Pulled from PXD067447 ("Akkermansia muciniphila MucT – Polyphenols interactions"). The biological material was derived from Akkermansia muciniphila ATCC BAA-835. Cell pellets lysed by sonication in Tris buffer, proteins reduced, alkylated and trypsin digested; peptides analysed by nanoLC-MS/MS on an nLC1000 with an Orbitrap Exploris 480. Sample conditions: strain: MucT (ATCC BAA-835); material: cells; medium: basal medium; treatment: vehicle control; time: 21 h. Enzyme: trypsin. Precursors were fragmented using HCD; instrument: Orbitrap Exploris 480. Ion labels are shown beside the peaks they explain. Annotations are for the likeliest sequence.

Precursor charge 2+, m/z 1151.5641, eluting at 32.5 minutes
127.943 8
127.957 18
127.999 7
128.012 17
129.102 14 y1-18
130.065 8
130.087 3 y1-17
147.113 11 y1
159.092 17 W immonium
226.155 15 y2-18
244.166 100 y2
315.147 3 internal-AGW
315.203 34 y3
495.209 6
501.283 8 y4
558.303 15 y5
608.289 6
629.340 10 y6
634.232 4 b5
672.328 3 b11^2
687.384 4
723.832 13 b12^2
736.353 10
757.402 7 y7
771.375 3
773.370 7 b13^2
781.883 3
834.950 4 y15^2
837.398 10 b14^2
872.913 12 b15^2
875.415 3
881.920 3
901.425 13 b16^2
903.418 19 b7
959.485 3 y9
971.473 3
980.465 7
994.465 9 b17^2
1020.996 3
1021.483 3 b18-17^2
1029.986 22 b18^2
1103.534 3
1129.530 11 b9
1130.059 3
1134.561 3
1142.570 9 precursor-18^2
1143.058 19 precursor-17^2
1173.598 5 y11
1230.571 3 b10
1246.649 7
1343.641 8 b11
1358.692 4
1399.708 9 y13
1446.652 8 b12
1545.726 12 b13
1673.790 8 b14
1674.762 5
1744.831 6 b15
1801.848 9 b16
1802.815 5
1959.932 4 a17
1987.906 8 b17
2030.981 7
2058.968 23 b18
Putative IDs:
#1 MMNQELRPETLCVQAGWAPK, almost certain, 99%
Modifications: none | Elemental formula: C99H160N28O29S3 | Calculated monoisotopic mass: 2301.1068 Da | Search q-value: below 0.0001 | Taxon: Akkermansia muciniphila | Precursor neutral mass: 2301.114 Da | Order not fixed by the main ion series: M1-E5, L6-R7, P8-E9